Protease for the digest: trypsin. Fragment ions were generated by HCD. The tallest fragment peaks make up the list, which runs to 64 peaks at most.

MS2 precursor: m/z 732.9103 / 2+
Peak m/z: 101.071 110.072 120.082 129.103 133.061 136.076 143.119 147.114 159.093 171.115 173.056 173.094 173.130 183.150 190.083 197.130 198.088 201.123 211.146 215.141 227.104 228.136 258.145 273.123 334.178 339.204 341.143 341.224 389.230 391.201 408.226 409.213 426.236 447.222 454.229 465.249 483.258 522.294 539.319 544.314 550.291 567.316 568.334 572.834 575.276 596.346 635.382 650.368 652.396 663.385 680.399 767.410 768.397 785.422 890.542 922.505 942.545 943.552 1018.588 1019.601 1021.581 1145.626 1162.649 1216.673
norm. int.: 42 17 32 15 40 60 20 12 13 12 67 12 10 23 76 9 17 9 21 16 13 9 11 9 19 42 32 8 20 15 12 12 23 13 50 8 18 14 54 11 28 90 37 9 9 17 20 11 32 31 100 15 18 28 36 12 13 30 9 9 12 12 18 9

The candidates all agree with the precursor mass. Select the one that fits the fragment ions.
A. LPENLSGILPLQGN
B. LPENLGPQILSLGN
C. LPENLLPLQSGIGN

Option C.

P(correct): 0.99
Matched peaks: 133.06 -> y1, 190.08 -> y2, 447.22 -> y5, 575.28 -> y6, 785.42 -> y8, 211.15 -> b2, 454.23 -> b4, 567.32 -> b5, 680.40 -> b6, 890.54 -> b8, 1018.59 -> b9, 1162.65 -> b11, 173.06 -> y2-17, 767.41 -> y8-18, 768.40 -> y8-17, 550.29 -> b5-17, 1145.63 -> b11-17, 183.15 -> a2, 426.24 -> a4, 539.32 -> a5, 143.12 -> int. GI-28, 171.12 -> int. GI, 227.10 -> int. PE, 228.14 -> int. NL, 258.15 -> int. SGI, 339.20 -> int. PLQ, 483.26 -> int. PLQSG, 596.35 -> int. PLQSGI, 101.07 -> imm Q